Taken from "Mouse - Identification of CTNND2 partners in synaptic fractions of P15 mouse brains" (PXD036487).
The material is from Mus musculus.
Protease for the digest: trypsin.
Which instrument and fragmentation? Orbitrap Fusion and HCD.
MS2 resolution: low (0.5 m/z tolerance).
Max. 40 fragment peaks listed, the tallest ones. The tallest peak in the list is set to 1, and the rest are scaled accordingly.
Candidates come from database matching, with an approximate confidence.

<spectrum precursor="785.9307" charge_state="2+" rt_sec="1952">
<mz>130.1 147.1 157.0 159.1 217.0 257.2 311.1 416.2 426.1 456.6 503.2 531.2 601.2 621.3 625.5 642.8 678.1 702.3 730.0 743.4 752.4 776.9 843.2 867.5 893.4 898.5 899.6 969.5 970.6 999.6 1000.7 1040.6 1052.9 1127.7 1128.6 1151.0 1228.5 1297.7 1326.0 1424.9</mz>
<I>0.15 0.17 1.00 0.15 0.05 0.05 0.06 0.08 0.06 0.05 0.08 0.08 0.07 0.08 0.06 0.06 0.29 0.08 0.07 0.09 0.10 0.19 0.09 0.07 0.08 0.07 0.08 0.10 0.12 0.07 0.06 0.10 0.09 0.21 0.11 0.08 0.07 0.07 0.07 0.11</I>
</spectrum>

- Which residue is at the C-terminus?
  Lysine, i.e. K.

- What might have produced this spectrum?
  SEGGLSAAPARAVSAVK 99%

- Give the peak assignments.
  130.1 is y1-NH3, 147.1 is y1, 217.0 is b2, 416.2 is a5, 426.1 is b5-H2O, 531.2 is b6, 621.3 is y13++, 678.1 is y15++, 752.4 is b9-H2O, 776.9 is parent-H2O++, 898.5 is y9, 969.5 is y10, 1040.6 is y11, 1127.7 is y12, 1128.6 is y12 M+1, 1297.7 is y14, 1424.9 is b16

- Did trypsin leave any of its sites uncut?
  The chain stayed uncut after R11, which makes 1.